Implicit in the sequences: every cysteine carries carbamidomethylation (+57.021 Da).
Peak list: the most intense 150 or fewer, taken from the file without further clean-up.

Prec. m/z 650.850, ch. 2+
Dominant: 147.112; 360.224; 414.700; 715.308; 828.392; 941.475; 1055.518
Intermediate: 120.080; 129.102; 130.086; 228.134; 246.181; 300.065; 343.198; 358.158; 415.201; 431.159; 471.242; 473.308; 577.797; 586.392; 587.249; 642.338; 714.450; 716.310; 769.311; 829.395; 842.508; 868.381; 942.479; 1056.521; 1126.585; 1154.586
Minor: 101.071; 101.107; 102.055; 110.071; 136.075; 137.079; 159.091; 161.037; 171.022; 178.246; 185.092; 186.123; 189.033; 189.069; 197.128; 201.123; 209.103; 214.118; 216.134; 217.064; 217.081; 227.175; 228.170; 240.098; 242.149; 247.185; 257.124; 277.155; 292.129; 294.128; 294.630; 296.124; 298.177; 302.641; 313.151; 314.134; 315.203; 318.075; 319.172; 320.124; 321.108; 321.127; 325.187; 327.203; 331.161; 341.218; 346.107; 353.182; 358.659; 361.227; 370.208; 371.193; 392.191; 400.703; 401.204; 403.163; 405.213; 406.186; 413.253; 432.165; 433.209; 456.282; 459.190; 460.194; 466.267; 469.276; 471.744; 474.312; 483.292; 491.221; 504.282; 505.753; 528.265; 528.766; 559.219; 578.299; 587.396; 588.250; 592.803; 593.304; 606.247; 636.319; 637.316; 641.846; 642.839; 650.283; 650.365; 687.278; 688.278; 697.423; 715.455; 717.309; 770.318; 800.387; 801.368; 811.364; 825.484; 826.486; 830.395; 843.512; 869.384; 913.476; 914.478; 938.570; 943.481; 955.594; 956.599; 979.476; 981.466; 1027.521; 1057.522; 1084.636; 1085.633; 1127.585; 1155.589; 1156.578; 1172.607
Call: M[+15.9949]S[-18.0106]ELQQLLNVK
Estimated confidence: high, 90%
Modified residues: oxidation on M1 and dehydration on S2
Chemical formula: C56H97N15O18S
Calculated monoisotopic mass: 1299.6857 Da
Share of listed intensity explained: 66%
Neutral mass: 1299.685 Da
Order taken from the database: M1-S2
Peak annotations:
- imm. Q, 101.071
- imm. K, 101.107
- imm. E, 102.055
- y1-H2O, 129.102
- y1-NH3, 130.086
- y1, 147.112
- int. NV-CO, 186.123
- a2, 189.069
- int. NV, 214.118
- b2, 217.064
- int. LL, 227.175
- int. LN, 228.134
- y2-H2O, 228.170
- int. LQ, 242.149
- y2, 246.181
- y2 isotope, 247.185
- int. QQ, 257.124
- int. LNV, 327.203
- int. LLN, 341.218
- y3-NH3, 343.198
- b3, 346.107
- int. ELQ-H2O, 353.182
- y3, 360.224
- y3 isotope, 361.227
- int. LQQ, 370.208
- int. ELQ, 371.193
- y4-NH3, 456.282
- b4, 459.190
- b4 isotope, 460.194
- int. QLLN, 469.276
- y4, 473.308
- y4 isotope, 474.312
- int. LQQL, 483.292
- y5, 586.392
- b5, 587.249
- y5 isotope, 587.396
- b5 isotope, 588.250
- precursor-H2O(2+), 641.846
- precursor-NH3(2+), 642.338
- precursor-NH3(2+) isotope, 642.839
- y6-NH3, 697.423
- y6, 714.450
- b6, 715.308
- y6 isotope, 715.455
- b6 isotope, 716.310
- b6 2nd isotope, 717.309
- b7-NH3, 811.364
- y7-NH3, 825.484
- y7-NH3 isotope, 826.486
- b7, 828.392
- b7 isotope, 829.395
- b7 2nd isotope, 830.395
- y7, 842.508
- y7 isotope, 843.512
- a8, 913.476
- a8 isotope, 914.478
- y8-NH3, 938.570
- b8, 941.475
- b8 isotope, 942.479
- b8 2nd isotope, 943.481
- y8, 955.594
- y8 isotope, 956.599
- a9, 1027.521
- b9, 1055.518
- b9 isotope, 1056.521
- b9 2nd isotope, 1057.522
- y9, 1084.636
- y9 isotope, 1085.633
- a10, 1126.585
- a10 isotope, 1127.585
- b10, 1154.586
- b10 isotope, 1155.589

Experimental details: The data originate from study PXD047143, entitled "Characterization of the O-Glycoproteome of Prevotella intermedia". Derived from Prevotella intermedia ATCC 25611 = DSM 20706. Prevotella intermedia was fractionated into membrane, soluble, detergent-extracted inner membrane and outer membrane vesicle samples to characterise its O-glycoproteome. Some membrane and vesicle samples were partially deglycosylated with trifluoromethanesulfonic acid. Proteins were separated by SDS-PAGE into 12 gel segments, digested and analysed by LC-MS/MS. Recorded for this sample: strain: ATCC 25611. Digest: trypsin. The measurements were made on Orbitrap Fusion Lumos.